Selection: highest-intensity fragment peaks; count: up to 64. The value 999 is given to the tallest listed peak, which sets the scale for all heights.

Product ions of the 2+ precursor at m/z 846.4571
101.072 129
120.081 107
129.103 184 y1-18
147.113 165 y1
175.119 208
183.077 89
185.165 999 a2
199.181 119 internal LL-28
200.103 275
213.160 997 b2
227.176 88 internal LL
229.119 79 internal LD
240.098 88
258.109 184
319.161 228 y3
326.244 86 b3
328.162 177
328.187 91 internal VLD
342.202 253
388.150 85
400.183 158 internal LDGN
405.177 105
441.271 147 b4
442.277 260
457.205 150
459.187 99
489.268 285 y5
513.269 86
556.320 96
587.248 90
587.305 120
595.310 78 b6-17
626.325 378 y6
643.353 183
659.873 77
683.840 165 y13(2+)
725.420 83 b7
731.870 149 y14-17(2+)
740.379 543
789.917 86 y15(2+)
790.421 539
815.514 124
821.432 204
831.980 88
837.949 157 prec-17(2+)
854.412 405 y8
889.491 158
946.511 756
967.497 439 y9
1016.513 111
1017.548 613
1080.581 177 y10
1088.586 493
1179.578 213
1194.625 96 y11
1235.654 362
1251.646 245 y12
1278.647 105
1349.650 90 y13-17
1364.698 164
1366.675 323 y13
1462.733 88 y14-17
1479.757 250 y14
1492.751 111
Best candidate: LVLDGNLLNNHGLGDK
Probability correct: 99%
Calculated monoisotopic mass: 1690.9002 Da; Neutral mass: 1690.900 Da; Order taken from the database: G12-L13, G14-D15

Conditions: Origin (species): Homo sapiens. Sample conditions: material: bladder tissue; method: LC-MS/MS, Q Exactive HF. Cleaved with trypsin. Fragment ions were generated by HCD.